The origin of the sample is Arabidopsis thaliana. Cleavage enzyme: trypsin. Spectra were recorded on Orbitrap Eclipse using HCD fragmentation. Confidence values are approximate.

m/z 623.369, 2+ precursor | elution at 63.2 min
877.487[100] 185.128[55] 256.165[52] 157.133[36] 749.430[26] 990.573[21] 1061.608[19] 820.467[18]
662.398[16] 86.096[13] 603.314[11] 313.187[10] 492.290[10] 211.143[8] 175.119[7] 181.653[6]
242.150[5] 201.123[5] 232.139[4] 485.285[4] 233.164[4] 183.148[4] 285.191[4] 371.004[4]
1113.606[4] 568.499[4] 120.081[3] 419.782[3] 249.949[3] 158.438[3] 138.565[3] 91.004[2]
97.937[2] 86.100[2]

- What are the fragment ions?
  86.096 is imm(L/I), 120.081 is imm(F), 157.133 is a(2), 175.119 is y(1), 185.128 is b(2), 232.139 is y(2), 242.150 is internal ALG, 256.165 is b(3), 313.187 is internal ALGA, 492.290 is y(4), 662.398 is y(6), 749.430 is y(7), 820.467 is y(8), 877.487 is y(9), 990.573 is y(10), 1061.608 is y(11)

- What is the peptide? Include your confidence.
  - ALALGASGIFIGR [0.99]

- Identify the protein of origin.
  Glycolate oxidase 1 (GLO1, Q9LRR9), residues 297 to 309; the same sequence is also encoded elsewhere (other genes: 7).

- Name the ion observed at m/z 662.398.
  The ion y(6) accounts for m/z 662.398: the last 6 residues (GIFIGR), charge 1+.

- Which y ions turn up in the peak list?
  y1, y2, y4, y6, y7, y8, y9, y10 and y11.